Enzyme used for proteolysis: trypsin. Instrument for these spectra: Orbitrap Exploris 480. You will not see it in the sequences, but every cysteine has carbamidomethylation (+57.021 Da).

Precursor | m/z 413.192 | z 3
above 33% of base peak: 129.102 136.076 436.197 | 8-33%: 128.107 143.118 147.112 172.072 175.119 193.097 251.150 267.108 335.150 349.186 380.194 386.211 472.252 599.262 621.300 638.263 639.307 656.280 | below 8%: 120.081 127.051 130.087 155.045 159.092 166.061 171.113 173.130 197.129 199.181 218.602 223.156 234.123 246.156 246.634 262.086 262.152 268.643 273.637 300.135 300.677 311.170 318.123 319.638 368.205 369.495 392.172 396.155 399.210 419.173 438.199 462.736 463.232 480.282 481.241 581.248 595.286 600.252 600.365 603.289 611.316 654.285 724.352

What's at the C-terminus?
R, arginine.

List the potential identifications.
{"LHETTGYTCR": "confident"}

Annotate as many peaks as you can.
ion	m/z
imm(Y)	136.076
y3	436.197
b2	251.150
y2	335.150
y1	175.119
y5	656.280
b6	639.307
y4	599.262
b6-H2O	621.300
b3	380.194
internal HE	267.108
y5-H2O(2+)	319.638
b4-H2O	463.232
b4	481.241
y3(2+)	218.602
y4-H2O	581.248
y2-NH3	318.123
a2	223.156
internal TC	262.086
y4(2+)	300.135
a6	611.316
y3-NH3	419.173

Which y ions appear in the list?
y1, y2, y3, y4 and y5.